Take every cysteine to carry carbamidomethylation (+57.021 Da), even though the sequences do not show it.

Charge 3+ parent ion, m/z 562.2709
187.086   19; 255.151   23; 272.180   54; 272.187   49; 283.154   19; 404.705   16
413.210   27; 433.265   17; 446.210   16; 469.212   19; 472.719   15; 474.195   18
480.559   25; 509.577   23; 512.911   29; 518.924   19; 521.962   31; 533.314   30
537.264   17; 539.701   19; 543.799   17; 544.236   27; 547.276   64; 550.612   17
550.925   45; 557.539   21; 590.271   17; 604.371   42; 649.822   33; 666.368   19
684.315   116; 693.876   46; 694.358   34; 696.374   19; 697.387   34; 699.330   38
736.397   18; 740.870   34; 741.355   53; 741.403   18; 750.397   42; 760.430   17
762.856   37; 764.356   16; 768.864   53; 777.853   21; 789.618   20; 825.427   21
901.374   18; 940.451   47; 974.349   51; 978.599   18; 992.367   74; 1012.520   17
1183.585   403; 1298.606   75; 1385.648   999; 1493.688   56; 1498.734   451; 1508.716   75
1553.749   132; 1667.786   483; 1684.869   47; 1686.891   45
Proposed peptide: WISDSRDEYTKER
Confidence: very high
Modifications: none
Formula: C72H109N21O26
Calculated monoisotopic mass: 1683.7853 Da
Error: +3.3 ppm
Explained intensity: 54%
Backbone bonds with an ion: 8 of 12
Fragment ions: a2 (272.18) | y6-NH3++ (404.71) | y6++ (413.21) | y4 (533.31) | y11-H2O++ (684.32) | y5 (696.37) | y12-H2O++ (740.87) | y12-NH3++ (741.36) | y6 (825.43) | y7 (940.45) | y9 (1183.59) | y10 (1298.61) | y11 (1385.65) | b12-NH3 (1493.69) | y12 (1498.73)

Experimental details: The specimen is from Arabidopsis thaliana. Conditions of this sample: material: seedlings; time: 10 days; extract: anti-GFP immunoprecipitation. The peptides result from digestion with trypsin. Instrument = timsTOF Pro; fragmentation = CID.